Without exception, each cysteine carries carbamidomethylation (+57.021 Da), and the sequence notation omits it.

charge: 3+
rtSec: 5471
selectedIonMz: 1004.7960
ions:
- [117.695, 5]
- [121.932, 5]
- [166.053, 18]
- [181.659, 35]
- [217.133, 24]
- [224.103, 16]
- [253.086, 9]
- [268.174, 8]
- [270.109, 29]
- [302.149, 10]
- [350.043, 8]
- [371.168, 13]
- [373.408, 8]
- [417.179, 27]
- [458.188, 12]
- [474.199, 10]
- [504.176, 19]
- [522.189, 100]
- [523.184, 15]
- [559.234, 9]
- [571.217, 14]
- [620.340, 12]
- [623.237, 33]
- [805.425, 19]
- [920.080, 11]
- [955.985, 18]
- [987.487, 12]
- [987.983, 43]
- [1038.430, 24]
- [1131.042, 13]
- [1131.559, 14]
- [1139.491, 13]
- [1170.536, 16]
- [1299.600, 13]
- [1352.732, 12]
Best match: DGPFGDYSQAPPELRPDPTHVITPDGSM[Oxidation] [fairly confident]
Calculated monoisotopic mass: 3011.3607 Da; Error: +1.8 ppm; Backbone bonds with an ion: 10 of 27; Precursor neutral mass: 3011.366 Da
Identified fragments: 166.05 = y1; 253.09 = y2; 270.11 = b3; 302.15 = internal-GPF; 417.18 = b4; 458.19 = y5-CH4SO; 474.20 = b5; 504.18 = y5-H2O; 522.19 = y5; 559.23 = y6-CH4SO; 571.22 = b6-H2O; 623.24 = y6; 955.99 = y18-CH4SO++; 987.98 = y18++; 1038.43 = b10; 1131.04 = y21++; 1170.54 = y11

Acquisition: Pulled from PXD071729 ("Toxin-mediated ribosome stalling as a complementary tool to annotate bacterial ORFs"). The sample comes from Mycobacterium tuberculosis H37Rv. Proteolysis was carried out with trypsin. Instrument of acquisition: Orbitrap Eclipse.